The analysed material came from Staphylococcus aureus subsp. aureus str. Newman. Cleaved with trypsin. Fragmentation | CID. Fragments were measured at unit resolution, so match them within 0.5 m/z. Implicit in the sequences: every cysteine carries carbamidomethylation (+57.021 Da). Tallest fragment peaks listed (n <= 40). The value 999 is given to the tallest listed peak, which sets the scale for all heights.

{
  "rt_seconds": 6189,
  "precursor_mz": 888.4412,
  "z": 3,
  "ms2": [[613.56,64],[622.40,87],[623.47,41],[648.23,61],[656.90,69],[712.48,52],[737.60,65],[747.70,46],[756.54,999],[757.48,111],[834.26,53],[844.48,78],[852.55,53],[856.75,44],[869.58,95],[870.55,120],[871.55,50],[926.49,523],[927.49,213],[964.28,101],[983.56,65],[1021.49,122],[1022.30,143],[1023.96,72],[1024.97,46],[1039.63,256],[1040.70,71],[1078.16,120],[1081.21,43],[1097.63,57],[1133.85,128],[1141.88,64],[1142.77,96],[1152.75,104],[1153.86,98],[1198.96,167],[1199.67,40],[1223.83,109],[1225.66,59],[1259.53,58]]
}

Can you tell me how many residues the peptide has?
24 residues.

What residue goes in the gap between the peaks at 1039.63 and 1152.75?
Observed 113.12, residue mass 113.08, matched to leucine or isoleucine (L/I).

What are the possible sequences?
* PGIIQIDDMNQSQALIGNNDEHLK [0.99]

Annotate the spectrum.
926.49 y8; 1039.63 y9 +I; 1152.75 y10 +L; 1223.83 y11 +A; 964.28 y17 2+; 1078.16 y19 2+ +ID; 1198.96 y21 2+ +IQ; 622.40 b6; 737.60 b7 +D; 983.56 b9 +DM; 1097.63 b10 +N; 1225.66 b11 +Q; 656.90 b12 2+ +S; 756.54 b14 2+ +QA; 869.58 y7 or b16 2+; 1021.49 y18 2+ or y9-H2O; 927.49 y8 13C; 1040.70 y9 13C

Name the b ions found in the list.
b6, b7, b9, b10, b11, b12 and b14.